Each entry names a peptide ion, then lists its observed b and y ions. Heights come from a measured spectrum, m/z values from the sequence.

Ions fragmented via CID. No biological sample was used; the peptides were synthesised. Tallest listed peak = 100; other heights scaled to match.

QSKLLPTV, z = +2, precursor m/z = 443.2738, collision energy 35
MZ=216.098|INT=2 b2+
MZ=219.134|INT=6 y2+
MZ=229.142|INT=1 b4++
MZ=316.187|INT=100 y3+
MZ=334.211|INT=3 b6++
MZ=335.729|INT=1 y6++
MZ=344.193|INT=1 b3+
MZ=379.245|INT=1 y7++
MZ=384.734|INT=62 b7++
MZ=429.271|INT=12 y4+
MZ=457.277|INT=2 b4+
MZ=542.355|INT=1 y5+
MZ=570.361|INT=44 b5+
MZ=667.414|INT=2 b6+
MZ=670.450|INT=4 y6+
MZ=757.482|INT=2 y7+
MZ=768.461|INT=12 b7+

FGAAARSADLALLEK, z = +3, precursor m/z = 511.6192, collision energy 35
MZ=147.113|INT=1 y1+
MZ=195.123|INT=1 y3++
MZ=205.097|INT=16 b2+
MZ=251.665|INT=1 y4++
MZ=276.134|INT=9 b3+
MZ=276.155|INT=9 y2+
MZ=287.658|INT=1 b6++
MZ=331.174|INT=1 b7++
MZ=343.726|INT=2 y6++
MZ=347.171|INT=3 b4+
MZ=366.693|INT=3 b8++
MZ=389.239|INT=3 y3+
MZ=401.239|INT=1 y7++
MZ=418.208|INT=1 b5+
MZ=424.206|INT=6 b9++
MZ=480.749|INT=4 b10++
MZ=502.324|INT=15 y4+
MZ=516.267|INT=1 b11++
MZ=558.325|INT=7 y10++
MZ=572.809|INT=3 b12++
MZ=573.361|INT=9 y5+
MZ=574.310|INT=5 b6+
MZ=593.843|INT=23 y11++
MZ=629.351|INT=40 b13++
MZ=629.362|INT=40 y12++
MZ=661.342|INT=2 b7+
MZ=664.880|INT=62 y13++
MZ=686.445|INT=6 y6+
MZ=693.391|INT=100 y14++
MZ=693.872|INT=100 b14++
MZ=732.379|INT=1 b8+
MZ=801.472|INT=6 y7+
MZ=847.406|INT=2 b9+
MZ=872.509|INT=1 y8+
MZ=959.541|INT=1 y9+
MZ=960.490|INT=1 b10+
MZ=1031.527|INT=1 b11+
MZ=1144.611|INT=1 b12+
MZ=1257.695|INT=1 b13+
MZ=1257.716|INT=1 y12+

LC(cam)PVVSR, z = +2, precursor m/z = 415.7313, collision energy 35
MZ=175.119|INT=1 y1+
MZ=262.151|INT=1 y2+
MZ=274.122|INT=55 b2+
MZ=279.174|INT=3 y5++
MZ=359.189|INT=2 y6++
MZ=361.219|INT=1 y3+
MZ=371.175|INT=1 b3+
MZ=460.288|INT=1 y4+
MZ=470.243|INT=1 b4+
MZ=557.341|INT=100 y5+
MZ=569.312|INT=1 b5+
MZ=656.344|INT=1 b6+
MZ=717.371|INT=1 y6+

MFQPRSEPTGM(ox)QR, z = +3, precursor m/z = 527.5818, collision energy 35
MZ=175.119|INT=1 y1+
MZ=254.121|INT=1 y4++
MZ=279.116|INT=15 b2+
MZ=303.178|INT=1 y2+
MZ=304.645|INT=1 y5++
MZ=330.668|INT=1 b5++
MZ=353.171|INT=17 y6++
MZ=374.184|INT=1 b6++
MZ=407.175|INT=15 b3+
MZ=417.692|INT=1 y7++
MZ=438.705|INT=13 b7++
MZ=450.213|INT=1 y3+
MZ=461.208|INT=1 y8++
MZ=487.232|INT=3 b8++
MZ=504.228|INT=1 b4+
MZ=507.234|INT=6 y4+
MZ=537.755|INT=1 b9++
MZ=539.259|INT=1 y9++
MZ=587.785|INT=54 y10++
MZ=608.282|INT=3 y5+
MZ=639.784|INT=1 b11++
MZ=651.815|INT=100 y11++
MZ=660.329|INT=8 b5+
MZ=705.335|INT=11 y6+
MZ=725.349|INT=39 y12++
MZ=747.361|INT=1 b6+
MZ=834.377|INT=1 y7+
MZ=876.403|INT=9 b7+
MZ=921.409|INT=1 y8+
MZ=1074.504|INT=1 b9+
MZ=1131.525|INT=1 b10+

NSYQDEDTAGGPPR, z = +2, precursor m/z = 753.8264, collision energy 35
MZ=272.172|INT=7 y2+
MZ=328.180|INT=1 y7++
MZ=365.146|INT=31 b3+
MZ=369.224|INT=41 y3+
MZ=426.246|INT=47 y4+
MZ=450.215|INT=4 y9++
MZ=483.267|INT=100 y5+
MZ=493.204|INT=12 b4+
MZ=554.305|INT=38 y6+
MZ=608.231|INT=23 b5+
MZ=653.289|INT=95 y12++
MZ=655.352|INT=34 y7+
MZ=696.805|INT=25 y13++
MZ=737.274|INT=41 b6+
MZ=770.379|INT=38 y8+
MZ=852.301|INT=13 b7+
MZ=899.422|INT=32 y9+
MZ=953.348|INT=13 b8+
MZ=1014.449|INT=67 y10+
MZ=1024.385|INT=24 b9+
MZ=1081.407|INT=19 b10+
MZ=1138.428|INT=30 b11+
MZ=1142.507|INT=55 y11+
MZ=1235.481|INT=4 b12+
MZ=1305.571|INT=11 y12+
MZ=1332.534|INT=7 b13+

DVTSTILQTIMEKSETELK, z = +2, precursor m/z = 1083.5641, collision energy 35
MZ=316.150|INT=3 b3+
MZ=389.239|INT=4 y3+
MZ=403.182|INT=2 b4+
MZ=490.287|INT=17 y4+
MZ=504.230|INT=4 b5+
MZ=604.316|INT=1 y10++
MZ=617.314|INT=13 b6+
MZ=619.330|INT=8 y5+
MZ=706.362|INT=46 y6+
MZ=718.869|INT=4 y12++
MZ=730.398|INT=15 b7+
MZ=774.403|INT=2 b14++
MZ=775.411|INT=17 y13++
MZ=831.953|INT=12 y14++
MZ=834.457|INT=45 y7+
MZ=838.924|INT=4 b15++
MZ=858.457|INT=9 b8+
MZ=882.477|INT=12 y15++
MZ=889.448|INT=4 b16++
MZ=925.993|INT=20 y16++
MZ=959.504|INT=15 b9+
MZ=963.499|INT=39 y8+
MZ=976.516|INT=46 y17++
MZ=1010.511|INT=10 b18++
MZ=1026.051|INT=34 y18++
MZ=1072.589|INT=3 b10+
MZ=1094.540|INT=64 y9+
MZ=1203.629|INT=11 b11+
MZ=1207.624|INT=58 y10+
MZ=1308.672|INT=100 y11+
MZ=1332.672|INT=8 b12+
MZ=1436.730|INT=75 y12+
MZ=1460.766|INT=2 b13+
MZ=1547.799|INT=7 b14+
MZ=1549.814|INT=91 y13+
MZ=1662.898|INT=20 y14+
MZ=1676.841|INT=14 b15+
MZ=1763.946|INT=6 y15+
MZ=1777.889|INT=3 b16+
MZ=1850.978|INT=3 y16+
MZ=1906.931|INT=11 b17+
MZ=1952.026|INT=1 y17+

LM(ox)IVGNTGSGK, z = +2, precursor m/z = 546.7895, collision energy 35
MZ=204.134|INT=1 y2+
MZ=261.127|INT=37 b2+
MZ=282.143|INT=1 y6++
MZ=291.166|INT=1 y3+
MZ=348.188|INT=3 y4+
MZ=360.188|INT=3 y8++
MZ=374.211|INT=30 b3+
MZ=416.730|INT=1 y9++
MZ=449.235|INT=3 y5+
MZ=473.279|INT=18 b4+
MZ=490.247|INT=10 y10++
MZ=530.301|INT=3 b5+
MZ=563.278|INT=5 y6+
MZ=620.300|INT=52 y7+
MZ=644.344|INT=1 b6+
MZ=719.368|INT=55 y8+
MZ=745.391|INT=1 b7+
MZ=802.413|INT=1 b8+
MZ=832.452|INT=100 y9+
MZ=889.445|INT=1 b9+
MZ=946.466|INT=1 b10+
MZ=979.488|INT=1 y10+

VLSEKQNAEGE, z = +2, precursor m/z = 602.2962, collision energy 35
MZ=205.082|INT=17 y2+
MZ=213.160|INT=21 b2+
MZ=300.192|INT=4 b3+
MZ=334.124|INT=8 y3+
MZ=388.183|INT=1 y7++
MZ=405.162|INT=7 y4+
MZ=429.234|INT=6 b4+
MZ=435.738|INT=2 b8++
MZ=452.704|INT=1 y8++
MZ=496.220|INT=30 y9++
MZ=500.259|INT=23 b9++
MZ=519.205|INT=9 y5+
MZ=528.770|INT=17 b10++
MZ=552.762|INT=7 y10++
MZ=557.329|INT=6 b5+
MZ=647.263|INT=7 y6+
MZ=685.388|INT=9 b6+
MZ=775.358|INT=13 y7+
MZ=799.431|INT=12 b7+
MZ=870.468|INT=29 b8+
MZ=904.401|INT=9 y8+
MZ=991.433|INT=100 y9+
MZ=999.511|INT=49 b9+
MZ=1056.532|INT=6 b10+
MZ=1104.517|INT=1 y10+